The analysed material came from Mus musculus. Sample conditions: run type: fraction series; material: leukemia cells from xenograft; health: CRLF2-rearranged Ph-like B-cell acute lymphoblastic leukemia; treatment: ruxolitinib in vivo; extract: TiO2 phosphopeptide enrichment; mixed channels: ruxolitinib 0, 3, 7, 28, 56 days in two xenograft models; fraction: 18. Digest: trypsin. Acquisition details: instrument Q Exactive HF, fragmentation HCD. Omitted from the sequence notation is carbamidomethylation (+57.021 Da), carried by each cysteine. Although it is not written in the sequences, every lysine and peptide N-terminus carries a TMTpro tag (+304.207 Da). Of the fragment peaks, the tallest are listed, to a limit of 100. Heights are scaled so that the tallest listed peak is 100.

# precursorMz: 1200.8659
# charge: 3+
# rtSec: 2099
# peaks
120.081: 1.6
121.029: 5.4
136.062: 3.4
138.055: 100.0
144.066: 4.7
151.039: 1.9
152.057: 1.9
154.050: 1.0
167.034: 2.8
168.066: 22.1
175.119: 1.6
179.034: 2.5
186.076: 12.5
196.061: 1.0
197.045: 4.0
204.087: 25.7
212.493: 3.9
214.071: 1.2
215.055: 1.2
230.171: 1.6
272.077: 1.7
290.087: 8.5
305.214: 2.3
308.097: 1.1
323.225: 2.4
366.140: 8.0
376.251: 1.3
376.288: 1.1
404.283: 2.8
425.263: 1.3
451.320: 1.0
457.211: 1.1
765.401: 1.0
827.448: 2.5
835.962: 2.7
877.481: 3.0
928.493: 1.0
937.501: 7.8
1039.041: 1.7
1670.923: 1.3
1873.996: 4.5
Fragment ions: HexNAc fragment oxonium = 138.055 | HexNAc oxonium = 204.087 | HexNAc-2H2O oxonium = 168.066 | HexNAc-H2O oxonium = 186.076 | NeuGc-H2O oxonium = 290.087 | HexHexNAc oxonium = 366.140 | Y1++ = 937.501 | HexNAc fragment oxonium = 144.066 | Y1 = 1873.996 | b1 = 404.283 | Y0++ = 835.962 | whole tag = 305.214 | Y2++ = 1039.041 | y1 = 175.119 | Y0 = 1670.923 | y3 = 425.263 | NeuGc oxonium = 308.097 | a1 = 376.288 | y7 = 765.401
Match: VVN(+1929.67)STTGPGEHLR - fairly confident
Elemental formula: C138[13C]7H239N25[15N]2O77 | Calculated monoisotopic mass: 3599.5792 Da | Mass error: -0.9 ppm | Bonds covered: 4 of 12 | From protein: Thrombospondin-1 (Thbs1, P35441) | Location: 1065-1077 | Taxon: Mus musculus | Measured neutral mass: 3599.576 Da